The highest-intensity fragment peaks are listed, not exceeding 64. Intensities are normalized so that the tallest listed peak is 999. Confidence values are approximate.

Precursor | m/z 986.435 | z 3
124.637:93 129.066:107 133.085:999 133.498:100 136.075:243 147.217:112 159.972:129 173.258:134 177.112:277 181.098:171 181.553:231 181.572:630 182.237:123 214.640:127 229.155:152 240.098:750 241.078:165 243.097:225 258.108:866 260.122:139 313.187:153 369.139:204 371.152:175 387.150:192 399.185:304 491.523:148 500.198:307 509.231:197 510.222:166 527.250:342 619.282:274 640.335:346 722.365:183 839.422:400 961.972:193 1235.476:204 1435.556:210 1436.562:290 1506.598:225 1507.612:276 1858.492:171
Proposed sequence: (ac)-AEQEPTAEQLAQIAAENEEDEHSVNY, probability 35%
Measured neutral mass: 2956.283 Da
Assignments:
124.637 93 unassigned
129.066 107 unassigned
133.085 999 unassigned
133.498 100 unassigned
136.075 243 Imm-Y
147.217 112 unassigned
159.972 129 unassigned
173.258 134 unassigned
177.112 277 unassigned
181.098 171 unassigned
181.553 231 unassigned
181.572 630 unassigned
182.237 123 unassigned
214.640 127 unassigned
229.155 152 unassigned
240.098 750 unassigned
241.078 165 unassigned
243.097 225 b2
258.108 866 unassigned
260.122 139 unassigned
313.187 153 unassigned
369.139 204 unassigned
371.152 175 b3
387.150 192 unassigned
399.185 304 unassigned
491.523 148 unassigned
500.198 307 b4
509.231 197 unassigned
510.222 166 unassigned
527.250 342 unassigned
619.282 274 y5
640.335 346 unassigned
722.365 183 unassigned
839.422 400 unassigned
961.972 193 unassigned
1235.476 204 y10
1435.556 210 y12
1436.562 290 y12 isotope
1506.598 225 y13
1507.612 276 y13 isotope
1858.492 171 unassigned

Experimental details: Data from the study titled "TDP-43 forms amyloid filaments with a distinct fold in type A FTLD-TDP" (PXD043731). Species of origin: Homo sapiens. Cleavage enzyme: chymotrypsin. Mass spectrometer: Orbitrap Eclipse. Fragmentation method: HCD.